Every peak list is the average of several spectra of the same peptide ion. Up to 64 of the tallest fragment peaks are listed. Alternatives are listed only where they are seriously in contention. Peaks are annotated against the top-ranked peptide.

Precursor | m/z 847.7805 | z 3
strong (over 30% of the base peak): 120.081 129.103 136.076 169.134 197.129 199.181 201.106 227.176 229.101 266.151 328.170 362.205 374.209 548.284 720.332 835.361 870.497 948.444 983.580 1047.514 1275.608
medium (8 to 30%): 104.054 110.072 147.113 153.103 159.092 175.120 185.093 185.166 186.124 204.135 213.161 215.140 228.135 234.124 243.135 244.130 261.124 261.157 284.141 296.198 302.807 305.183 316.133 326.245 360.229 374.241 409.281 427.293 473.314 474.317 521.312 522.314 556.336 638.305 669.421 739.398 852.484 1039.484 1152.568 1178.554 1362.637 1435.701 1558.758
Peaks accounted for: {"104.054": "imm. M", "129.103": "y1-H2O", "147.113": "y1", "159.092": "imm. W", "169.134": "internal PV-CO", "185.093": "internal SP", "185.166": "internal VI-CO", "186.124": "y2-H2O", "197.129": "internal PV", "199.181": "a2", "201.106": "internal PM-CO", "204.135": "y2", "213.161": "internal VI", "215.140": "internal LE-CO", "227.176": "b2", "228.135": "internal NI", "229.101": "internal PM", "243.135": "internal LE", "296.198": "b3-H2O", "305.183": "y3", "316.133": "internal SPM", "328.170": "internal PMV", "362.205": "y4", "409.281": "b4-H2O", "427.293": "b4", "548.284": "y5", "638.305": "y12²⁺", "669.421": "b6", "720.332": "y7", "835.361": "y8", "852.484": "b8-H2O", "870.497": "b8", "948.444": "y9", "983.580": "b9", "1047.514": "y10", "1178.554": "y11", "1275.608": "y12", "1362.637": "y13", "1558.758": "y15"}
Candidates:
1) IISLLESNIPVSPMVIDGDWGTGK [very high]
Elemental formula: C114H185N27O36S
Calculated monoisotopic mass: 2540.3196 Da
Bond coverage: 17 of 23
Order not fixed by the main ion series: S3-L4, L5-E6, S7-N8, P10-V11, G18-D19

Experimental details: Organism: Escherichia coli. Fragmentation = HCD.